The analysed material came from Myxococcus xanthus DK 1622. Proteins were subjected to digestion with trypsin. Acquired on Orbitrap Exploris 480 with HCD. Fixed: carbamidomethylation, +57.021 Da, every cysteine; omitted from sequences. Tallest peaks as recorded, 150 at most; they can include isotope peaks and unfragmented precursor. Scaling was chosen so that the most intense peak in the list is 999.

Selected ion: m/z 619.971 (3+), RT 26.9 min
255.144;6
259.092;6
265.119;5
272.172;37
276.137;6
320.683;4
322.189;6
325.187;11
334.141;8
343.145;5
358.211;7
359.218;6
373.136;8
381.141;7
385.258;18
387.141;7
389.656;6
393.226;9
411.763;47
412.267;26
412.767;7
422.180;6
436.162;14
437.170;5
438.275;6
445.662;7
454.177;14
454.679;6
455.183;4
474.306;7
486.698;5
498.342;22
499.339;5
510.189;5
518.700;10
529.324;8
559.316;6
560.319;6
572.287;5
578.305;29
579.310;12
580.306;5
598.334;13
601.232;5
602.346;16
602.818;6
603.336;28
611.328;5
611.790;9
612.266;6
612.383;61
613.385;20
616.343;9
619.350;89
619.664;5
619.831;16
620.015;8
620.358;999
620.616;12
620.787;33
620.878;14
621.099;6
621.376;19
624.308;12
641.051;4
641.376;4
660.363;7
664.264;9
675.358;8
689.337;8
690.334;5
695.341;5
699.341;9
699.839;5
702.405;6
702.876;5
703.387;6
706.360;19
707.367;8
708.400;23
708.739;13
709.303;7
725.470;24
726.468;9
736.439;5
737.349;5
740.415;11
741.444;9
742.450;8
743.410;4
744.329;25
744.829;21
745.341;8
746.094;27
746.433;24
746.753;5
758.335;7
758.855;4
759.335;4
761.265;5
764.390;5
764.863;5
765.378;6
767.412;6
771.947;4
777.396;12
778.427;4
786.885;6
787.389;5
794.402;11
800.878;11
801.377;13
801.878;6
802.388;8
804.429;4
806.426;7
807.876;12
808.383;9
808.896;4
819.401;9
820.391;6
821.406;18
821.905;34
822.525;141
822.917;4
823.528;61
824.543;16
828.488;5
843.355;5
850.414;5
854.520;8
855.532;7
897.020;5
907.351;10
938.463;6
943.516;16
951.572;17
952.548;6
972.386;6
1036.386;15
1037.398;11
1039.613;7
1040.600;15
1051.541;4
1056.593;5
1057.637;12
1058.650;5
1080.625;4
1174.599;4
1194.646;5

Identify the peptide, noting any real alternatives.
1. M[+15.9949]KCPMNEEPLNLIPR, probability 95%

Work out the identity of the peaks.
822.53 → y7
612.38 → y5
823.53 → y7 13C
411.76 → y7(2+)
272.17 → y2
412.27 → y7(2+) 13C
725.47 → y6
498.34 → y4
613.39 → y5 13C
385.26 → y3
951.57 → y8
1036.39 → b8
436.16 → b3
454.18 → b7(2+)
1037.40 → b8 13C
325.19 → int PLN
518.70 → b8(2+)
907.35 → b7
664.26 → b5
726.47 → y6 13C
373.14 → int NEE
381.14 → b6-NH3(2+)
412.77 → y7(2+) 13C2
445.66 → b7-NH3(2+)
972.39 → b8-CH4SO
255.14 → y2-NH3
454.68 → b7(2+) 13C
276.14 → b2
259.09 → int EE
389.66 → b6(2+)
601.23 → int PMNEE
702.88 → y12-H2O(2+)
510.19 → b8-NH3(2+)
761.27 → b6-NH3
437.17 → b3 13C
843.36 → b7-CH4SO
1194.65 → y10
343.15 → int PMN
455.18 → b7(2+) 13C2
1080.63 → y9

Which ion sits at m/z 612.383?
What appears at m/z 612.383 is y5, namely the last 5 residues (NLIPR), charge 1+.